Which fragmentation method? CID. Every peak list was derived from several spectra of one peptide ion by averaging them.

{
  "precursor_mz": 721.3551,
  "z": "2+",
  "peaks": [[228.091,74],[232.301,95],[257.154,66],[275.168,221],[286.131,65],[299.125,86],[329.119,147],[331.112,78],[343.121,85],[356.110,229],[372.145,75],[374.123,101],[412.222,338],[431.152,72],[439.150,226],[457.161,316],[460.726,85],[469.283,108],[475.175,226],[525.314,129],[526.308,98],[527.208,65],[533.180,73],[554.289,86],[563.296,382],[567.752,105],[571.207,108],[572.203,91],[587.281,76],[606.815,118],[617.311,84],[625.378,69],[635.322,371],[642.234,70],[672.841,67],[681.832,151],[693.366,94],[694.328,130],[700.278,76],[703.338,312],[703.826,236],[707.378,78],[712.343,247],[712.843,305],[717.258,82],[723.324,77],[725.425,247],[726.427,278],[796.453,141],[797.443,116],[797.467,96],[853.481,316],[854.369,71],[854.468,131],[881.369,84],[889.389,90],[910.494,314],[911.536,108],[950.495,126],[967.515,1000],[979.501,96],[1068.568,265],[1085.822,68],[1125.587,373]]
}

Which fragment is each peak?
y2-H2O+ at 257.154 | y2+ at 275.168 | b5-H2O+ at 356.110 | b5+ at 374.123 | y3+ at 412.222 | b6-H2O+ at 457.161 | b6+ at 475.175 | y4+ at 525.314 | y12-H2O++ at 554.289 | y12++ at 563.296 | b8-H2O+ at 571.207 | y13++ at 606.815 | y14++ at 635.322 | parent-H2O++ at 712.343 | parent-NH3++ at 712.843 | b10+ at 717.258 | y6+ at 725.425 | y7+ at 796.453 | y7+ isotope at 797.443 | y7+ isotope at 797.467 | y8+ at 853.481 | y9+ at 910.494 | y10-NH3+ at 950.495 | y10+ at 967.515 | y11+ at 1068.568 | y12+ at 1125.587

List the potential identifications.
GDGSGTGGGATVLHQK (99%)

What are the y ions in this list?
y2, y3, y4, y6, y7, y8, y9, y10, y11, y12, y13 and y14.

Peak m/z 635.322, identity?
At m/z 635.322: y14++, corresponding to the last 14 residues (GSGTGGGATVLHQK), charge 2+.